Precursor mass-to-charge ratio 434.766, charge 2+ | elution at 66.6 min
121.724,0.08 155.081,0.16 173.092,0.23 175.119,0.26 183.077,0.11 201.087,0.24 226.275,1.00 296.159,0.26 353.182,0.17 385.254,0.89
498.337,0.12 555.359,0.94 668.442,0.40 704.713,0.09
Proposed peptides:
- EALGLPIR (99%)
Formula: C39H69N11O11; Theoretical neutral mass: 867.5178 Da; Matched intensity: 73%; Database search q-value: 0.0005; Protein match: THO complex subunit 5 (CHLRE_17g705550v5, A0A2K3CPA3); Position in protein: 217-224; Organism: Chlamydomonas reinhardtii; Precursor neutral mass: 867.517 Da
Fragment matches:
- 173.092: a2
- 175.119: y1
- 183.077: b2-H2O
- 201.087: b2
- 296.159: b3-H2O
- 353.182: b4-H2O
- 385.254: y3
- 498.337: y4
- 555.359: y5
- 668.442: y6

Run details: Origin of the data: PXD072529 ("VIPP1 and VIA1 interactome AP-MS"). The study covers Synechocystis sp. PCC 6803 and Chlamydomonas reinhardtii. Conditions of this sample: extract: co-immunoprecipitation eluate, in-gel trypsin digest. Protease for the digest: trypsin. Fragmentation: HCD.